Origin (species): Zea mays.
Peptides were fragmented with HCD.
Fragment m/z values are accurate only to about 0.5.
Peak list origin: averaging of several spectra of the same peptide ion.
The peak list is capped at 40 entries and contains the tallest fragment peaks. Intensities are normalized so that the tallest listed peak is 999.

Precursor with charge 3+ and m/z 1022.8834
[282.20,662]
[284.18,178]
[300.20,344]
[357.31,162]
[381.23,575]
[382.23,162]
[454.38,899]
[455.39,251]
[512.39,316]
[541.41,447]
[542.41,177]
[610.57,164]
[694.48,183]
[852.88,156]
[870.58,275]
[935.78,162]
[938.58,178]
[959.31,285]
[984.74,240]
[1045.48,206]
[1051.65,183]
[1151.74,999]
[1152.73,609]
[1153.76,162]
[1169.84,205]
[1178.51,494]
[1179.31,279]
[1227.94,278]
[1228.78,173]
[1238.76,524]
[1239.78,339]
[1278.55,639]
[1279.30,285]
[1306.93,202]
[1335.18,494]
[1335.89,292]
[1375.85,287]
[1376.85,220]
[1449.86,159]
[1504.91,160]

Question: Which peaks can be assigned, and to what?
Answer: 357.31 [y3], 454.38 [y4], 541.41 [y5], 870.58 [y8], 1151.74 [y11], 1238.76 [y12], 1375.85 [y13], 1504.91 [y14], 1045.48 [y20++], 1178.51 [y22++], 1227.94 [y23++], 1278.55 [y24++], 852.88 [y24+++], 1335.18 [y25++], 984.74 [y28+++], 300.20 [b3], 512.39 [b5], 1449.86 [b14], 282.20 [b3-H2O], 381.23 [b4-H2O], 694.48 [b7-H2O], 610.57 [b17+++ or b12-H2O++], 382.23 [b4-H2O iso1], 455.39 [y4 iso1], 542.41 [y5 iso1], 1152.73 [y11 iso1], 1239.78 [y12 iso1], 1376.85 [y13 iso1]

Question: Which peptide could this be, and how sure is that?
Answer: DPSVITVEHASTVIIEHSPAISIESPPLK
Probability: 0.99
Not ruled out: none found

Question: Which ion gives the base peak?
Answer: m/z 1151.74 = y11; the last 11 residues (PAISIESPPLK), charge 1+.

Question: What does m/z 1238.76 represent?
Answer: Identity of m/z 1238.76: y12 - the last 12 residues (SPAISIESPPLK), charge 1+.